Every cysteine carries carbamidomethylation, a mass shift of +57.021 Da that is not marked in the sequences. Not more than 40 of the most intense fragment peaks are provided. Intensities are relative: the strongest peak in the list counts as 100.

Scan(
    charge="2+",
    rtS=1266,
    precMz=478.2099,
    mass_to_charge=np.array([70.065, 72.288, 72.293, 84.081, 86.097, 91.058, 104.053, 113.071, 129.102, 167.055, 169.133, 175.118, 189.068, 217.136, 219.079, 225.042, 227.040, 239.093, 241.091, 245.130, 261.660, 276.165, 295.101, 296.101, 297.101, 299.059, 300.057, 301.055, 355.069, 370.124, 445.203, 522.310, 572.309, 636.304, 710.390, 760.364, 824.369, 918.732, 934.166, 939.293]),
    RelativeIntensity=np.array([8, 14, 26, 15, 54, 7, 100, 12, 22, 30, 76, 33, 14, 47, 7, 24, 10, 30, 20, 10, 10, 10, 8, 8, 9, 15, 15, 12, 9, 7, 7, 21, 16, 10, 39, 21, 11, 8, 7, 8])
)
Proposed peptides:
  MGMNM[+15.9949]VTR	probable
  MGM[+15.9949]NMVTR	outside chance
Mods: oxidation on M5; Elemental formula: C36H66N12O12S3; Intensity explained: 23%; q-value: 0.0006; Protein: 6-phosphogluconate dehydrogenase (Decarboxylating) (gnd, A0A0K2GAZ1); Location: 11-18; Species: Nitrospira moscoviensis; Neutral mass: 954.405 Da
Peak identities, taking the likeliest candidate: imm(M) 104.053; y1 175.118; b2 189.068; y2 276.165; y5-CH4SO 572.309; y7 824.369

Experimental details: The specimen is from Nitrospira moscoviensis. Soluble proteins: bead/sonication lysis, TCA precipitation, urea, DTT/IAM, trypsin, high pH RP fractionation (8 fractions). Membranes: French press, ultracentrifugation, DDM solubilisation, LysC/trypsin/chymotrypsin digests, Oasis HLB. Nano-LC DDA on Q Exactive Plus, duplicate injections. The sample: run type: fraction series; strain: M-1; genome: NZ_CP011801.1; material: cells; medium: NOB mineral salts medium with nitrite; setting: membrane bioreactor, steady state; extract: soluble protein fraction, high pH reversed-phase fractionated; fraction: high pH fraction 5. enzyme=trypsin.